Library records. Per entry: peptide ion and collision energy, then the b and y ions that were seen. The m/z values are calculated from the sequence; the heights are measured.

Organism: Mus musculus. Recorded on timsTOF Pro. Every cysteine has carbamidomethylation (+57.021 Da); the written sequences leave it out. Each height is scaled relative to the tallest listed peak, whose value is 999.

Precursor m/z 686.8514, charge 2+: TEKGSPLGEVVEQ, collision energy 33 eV
375.187 [305](y3)  503.246 [902](b5)  660.320 [652](y6)  713.383 [680](b7)  770.404 [666](b8)  870.457 [139](y8)  899.447 [652](b9)  998.515 [999](b10)  1097.584 [860](b11)

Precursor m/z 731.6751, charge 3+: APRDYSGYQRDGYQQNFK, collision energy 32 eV
440.225 [337](b4)  536.283 [270](y4)  655.300 [427](b11++)  683.810 [999](b12++)  747.342 [348](b7)  752.352 [730](y12++)  765.342 [348](b13++)  829.371 [471](b14++)  877.400 [348](y14++)  884.426 [314](y7)
893.401 [932](b15++)  934.914 [932](y15++)  950.422 [999](b16++)  1023.956 [842](b17++)

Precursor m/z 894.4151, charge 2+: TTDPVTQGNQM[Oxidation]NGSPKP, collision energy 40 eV
341.218 [811](y3)  415.182 [588](b4)  428.250 [494](y4)  485.272 [588](y5)  514.251 [811](b5)  599.315 [529](y6)  615.298 [717](b6)  743.357 [470](b7)  746.350 [999](y7)  800.378 [482](b8)
874.409 [681](y8)  914.421 [400](b9)  988.452 [129](y9)  1045.473 [717](y10)